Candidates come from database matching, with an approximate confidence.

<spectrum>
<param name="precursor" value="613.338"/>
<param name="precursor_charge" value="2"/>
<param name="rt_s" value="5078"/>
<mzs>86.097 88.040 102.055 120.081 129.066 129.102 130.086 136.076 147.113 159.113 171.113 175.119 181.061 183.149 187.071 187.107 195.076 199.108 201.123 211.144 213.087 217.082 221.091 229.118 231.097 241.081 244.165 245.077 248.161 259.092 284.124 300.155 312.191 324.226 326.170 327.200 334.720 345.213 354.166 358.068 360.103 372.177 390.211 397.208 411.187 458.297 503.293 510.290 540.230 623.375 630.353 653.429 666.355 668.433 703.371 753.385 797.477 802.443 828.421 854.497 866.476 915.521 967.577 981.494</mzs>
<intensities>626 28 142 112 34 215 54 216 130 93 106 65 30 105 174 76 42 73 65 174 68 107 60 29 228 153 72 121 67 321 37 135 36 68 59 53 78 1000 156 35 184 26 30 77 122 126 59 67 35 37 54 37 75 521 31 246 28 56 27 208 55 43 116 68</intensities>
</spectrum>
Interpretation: EELGEPIIPTK (near certain)
Elemental formula: C55H92N12O19; Calculated mass: 1224.6602 Da; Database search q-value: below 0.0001; Precursor neutral mass: 1224.661 Da; Residues whose order the peaks leave open: P6-I7
Ion assignments: 86.097 Imm-L/I | 102.055 a1 | 129.102 y1-H2O | 130.086 y1-NH3 | 147.113 y1 | 171.113 LG internal | 183.149 PI-CO internal | 187.071 GE internal | 211.144 PI internal | 231.097 a2 | 241.081 b2-H2O | 248.161 y2 | 259.092 b2 | 284.124 GEP internal | 300.155 ELG internal | 324.226 PII internal | 327.200 y3-H2O | 334.720 y6++ | 345.213 y3 | 354.166 b3-H2O | 372.177 b3 | 397.208 LGEP internal | 411.187 b4-H2O | 458.297 y4 | 540.230 b5-H2O | 668.433 y6 | 797.477 y7 | 854.497 y8 | 967.577 y9
Likely also present: TPILVATDVAAR, 2+, precursor 613.86. Ions: 175.119 y1 | 199.108 b2 | 312.191 b3 | 703.371 y7 | 802.443 y8 | 915.521 y9

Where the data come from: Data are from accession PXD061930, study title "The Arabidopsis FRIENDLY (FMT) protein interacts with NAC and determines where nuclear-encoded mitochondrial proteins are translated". Species: Arabidopsis thaliana. Experimental condition: material: seedlings; time: 8 days growth, 6 h biotin labelling; medium: liquid medium; extract: streptavidin-purified biotinylated proteins, on-bead trypsin digest. Enzyme: trypsin. The mass spectrometer used for acquisition was Q Exactive Plus.